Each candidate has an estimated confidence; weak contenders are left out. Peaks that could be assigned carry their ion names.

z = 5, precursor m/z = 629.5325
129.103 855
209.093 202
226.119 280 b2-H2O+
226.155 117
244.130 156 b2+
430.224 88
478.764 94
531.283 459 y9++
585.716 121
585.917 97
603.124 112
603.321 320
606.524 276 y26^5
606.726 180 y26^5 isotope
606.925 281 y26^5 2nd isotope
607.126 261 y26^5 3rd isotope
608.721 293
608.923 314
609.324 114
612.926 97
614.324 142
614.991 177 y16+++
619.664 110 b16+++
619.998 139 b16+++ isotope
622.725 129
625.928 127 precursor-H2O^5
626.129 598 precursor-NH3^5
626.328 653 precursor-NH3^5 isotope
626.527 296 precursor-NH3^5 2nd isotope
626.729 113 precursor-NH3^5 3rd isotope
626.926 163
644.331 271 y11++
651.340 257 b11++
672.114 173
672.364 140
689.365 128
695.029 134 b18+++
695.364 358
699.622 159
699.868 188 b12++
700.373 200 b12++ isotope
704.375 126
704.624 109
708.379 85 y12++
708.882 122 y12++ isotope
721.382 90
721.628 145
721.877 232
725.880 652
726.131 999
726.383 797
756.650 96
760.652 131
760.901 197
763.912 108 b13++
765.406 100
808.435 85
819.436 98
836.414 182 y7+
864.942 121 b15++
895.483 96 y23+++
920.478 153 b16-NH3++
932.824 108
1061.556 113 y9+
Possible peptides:
1. DKSETKVERVEPKSDKPEPKTDRTEKS	strong
Molecular formula: C131H223N39O50
Calculated mass: 3142.6106 Da
Error: +4.9 ppm
Explained intensity: 43%
Cleavages seen: 10 of 26
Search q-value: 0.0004
Organism: Trichoplusia ni
Neutral mass: 3142.626 Da

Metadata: Sample organism: Trichoplusia ni. Recorded for this sample: strain: High Five cells; material: purified recombinant human UBR4/KCMF1/CALM1 complex with copurified insect proteins; extract: HisTrap affinity and size-exclusion purification. The digest was prepared with Asp-N. MS2 spectra: HCD, acquired on Orbitrap Exploris 480.